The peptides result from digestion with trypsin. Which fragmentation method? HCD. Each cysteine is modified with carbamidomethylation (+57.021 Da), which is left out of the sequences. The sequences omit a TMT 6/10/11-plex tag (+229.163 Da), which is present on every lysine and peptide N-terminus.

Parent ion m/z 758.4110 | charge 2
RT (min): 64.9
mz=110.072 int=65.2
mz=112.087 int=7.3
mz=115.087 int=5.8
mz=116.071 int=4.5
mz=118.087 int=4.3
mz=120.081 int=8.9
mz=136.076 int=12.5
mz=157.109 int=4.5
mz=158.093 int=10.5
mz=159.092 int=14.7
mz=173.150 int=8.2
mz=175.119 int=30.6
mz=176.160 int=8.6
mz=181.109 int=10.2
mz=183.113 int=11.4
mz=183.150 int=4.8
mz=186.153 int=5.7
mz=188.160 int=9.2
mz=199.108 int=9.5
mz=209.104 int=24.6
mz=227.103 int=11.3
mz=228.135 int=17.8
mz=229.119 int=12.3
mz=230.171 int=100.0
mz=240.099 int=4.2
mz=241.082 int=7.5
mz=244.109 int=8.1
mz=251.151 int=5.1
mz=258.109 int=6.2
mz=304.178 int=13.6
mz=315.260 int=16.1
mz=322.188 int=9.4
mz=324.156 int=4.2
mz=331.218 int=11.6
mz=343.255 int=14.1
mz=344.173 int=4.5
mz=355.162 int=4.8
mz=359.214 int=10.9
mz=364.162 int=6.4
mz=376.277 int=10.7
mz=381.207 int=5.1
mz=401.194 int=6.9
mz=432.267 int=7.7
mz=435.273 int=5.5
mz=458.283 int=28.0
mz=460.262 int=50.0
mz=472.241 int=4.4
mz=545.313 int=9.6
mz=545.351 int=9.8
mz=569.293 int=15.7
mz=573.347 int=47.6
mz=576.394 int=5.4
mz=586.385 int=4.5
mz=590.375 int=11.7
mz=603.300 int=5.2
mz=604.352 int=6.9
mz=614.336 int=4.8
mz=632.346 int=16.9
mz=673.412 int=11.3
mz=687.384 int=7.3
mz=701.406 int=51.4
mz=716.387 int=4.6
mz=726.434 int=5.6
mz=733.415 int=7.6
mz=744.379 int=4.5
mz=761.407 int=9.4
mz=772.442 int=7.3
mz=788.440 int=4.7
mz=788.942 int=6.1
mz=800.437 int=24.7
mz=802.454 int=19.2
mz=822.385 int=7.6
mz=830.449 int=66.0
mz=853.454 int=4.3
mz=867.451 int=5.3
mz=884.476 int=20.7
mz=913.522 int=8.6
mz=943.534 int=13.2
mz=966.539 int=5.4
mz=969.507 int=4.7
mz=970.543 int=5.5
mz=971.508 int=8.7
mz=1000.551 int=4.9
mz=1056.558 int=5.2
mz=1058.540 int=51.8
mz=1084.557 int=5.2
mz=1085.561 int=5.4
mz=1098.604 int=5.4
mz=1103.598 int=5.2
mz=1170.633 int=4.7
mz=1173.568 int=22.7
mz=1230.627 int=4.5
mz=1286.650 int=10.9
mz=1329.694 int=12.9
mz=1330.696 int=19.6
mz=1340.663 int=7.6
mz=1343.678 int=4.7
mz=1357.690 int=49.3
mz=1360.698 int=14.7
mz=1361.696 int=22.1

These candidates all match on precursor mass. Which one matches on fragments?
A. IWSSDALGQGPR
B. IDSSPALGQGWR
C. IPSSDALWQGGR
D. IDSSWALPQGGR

It is B, IDSSPALGQGWR. Matched b and y fragment ions: 3 for A, 15 for B, 7 for C and 9 for D.

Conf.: 99%
Assigned peaks:
175.119	y1
603.300	y5
716.387	y6
884.476	y8
971.508	y9
1058.540	y10
1173.568	y11
343.255	b1
458.283	b2
545.313	b3
632.346	b4
800.437	b6
913.522	b7
970.543	b8
1098.604	b9
157.109	y1-H2O
158.093	y1-NH3
344.173	y2-NH3
401.194	y3-NH3
867.451	y8-NH3
614.336	b4-H2O
315.260	a1
604.352	a4
772.442	a6
112.087	immonium R-NH3
159.092	immonium W
230.171	whole tag